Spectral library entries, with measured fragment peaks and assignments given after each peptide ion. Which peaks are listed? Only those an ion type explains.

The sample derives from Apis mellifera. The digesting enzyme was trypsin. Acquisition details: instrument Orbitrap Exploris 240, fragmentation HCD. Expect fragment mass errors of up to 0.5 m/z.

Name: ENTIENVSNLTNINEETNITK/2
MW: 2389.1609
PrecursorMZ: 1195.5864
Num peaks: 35
216.15 286 a2
226.09 244 b2-H2O
244.20 598 b2
248.23 383 y2
327.23 999 b3-H2O
343.24 183 y3-H2O
345.20 718 b3
361.33 179 y3
430.24 164 a4
440.29 575 b4-H2O
458.23 421 b4
475.29 270 y4
559.36 123 a5 or y5-NH3
569.30 240 b5-H2O
576.37 470 y5
587.37 163 b5
683.35 182 b6-H2O
684.34 255 b6-NH3
701.36 285 b6
705.45 384 y6
782.44 265 b7-H2O
800.41 176 b7
834.54 249 y7
948.56 577 y8
949.49 213 y8 iso1
1061.66 275 y9
1175.64 346 y10
1176.75 151 y10 iso1
1276.71 501 y11
1277.78 288 y11 iso1
1503.84 226 y13
1573.88 175 y14-NH3
1590.93 696 y14
1591.92 402 y14 iso1
1804.01 167 y16
Match confidence: 99%

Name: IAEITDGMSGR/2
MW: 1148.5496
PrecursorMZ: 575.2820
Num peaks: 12
157.18 635 a2
175.14 265 y1
185.19 999 b2
215.21 298 y2-NH3
232.20 154 y2
286.27 96 a3
314.22 425 b3
319.23 109 y3
507.26 456 y5
622.31 177 y6
723.42 425 y7
836.42 106 y8
Match confidence: 99%

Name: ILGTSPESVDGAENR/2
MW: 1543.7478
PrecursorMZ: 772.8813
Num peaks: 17
175.18 291 y1
199.22 951 a2
227.19 482 b2
272.27 149 y2-NH3
284.18 208 b3
289.22 157 y2
537.39 223 y10^2
546.29 730 y5
547.16 167 y5 iso1
661.31 232 y6
847.45 373 y8
1073.59 999 y10
1074.63 399 y10 iso1
1160.64 293 y11
1161.49 168 y11 iso1
1318.74 369 y13
1319.68 189 y13 iso1
Match confidence: 99%

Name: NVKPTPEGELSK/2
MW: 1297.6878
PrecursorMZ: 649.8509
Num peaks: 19
129.19 999 y1-H2O
147.20 99 y1
186.24 634 a2
197.20 55 b2-NH3
214.17 128 b2
216.20 33 y2-H2O
234.22 131 y2
347.24 72 y3
476.31 39 y4
533.39 96 y5
741.42 38 y7-H2O
759.51 383 y7
760.47 127 y7 iso1
860.57 79 y8
939.64 75 y9-H2O
957.62 566 y9
958.61 288 y9 iso1
1085.74 90 y10
1086.71 54 y10 iso1
Match confidence: 99%

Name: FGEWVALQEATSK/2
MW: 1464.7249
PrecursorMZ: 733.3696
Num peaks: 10
129.22 786 y1-H2O
147.23 521 y1
159.20 999 imm W
205.15 717 b2
334.21 624 b3
388.22 331 y4-H2O
406.27 393 y4
663.42 275 y6
829.49 337 y8-H2O
847.52 426 y8
Match confidence: 99%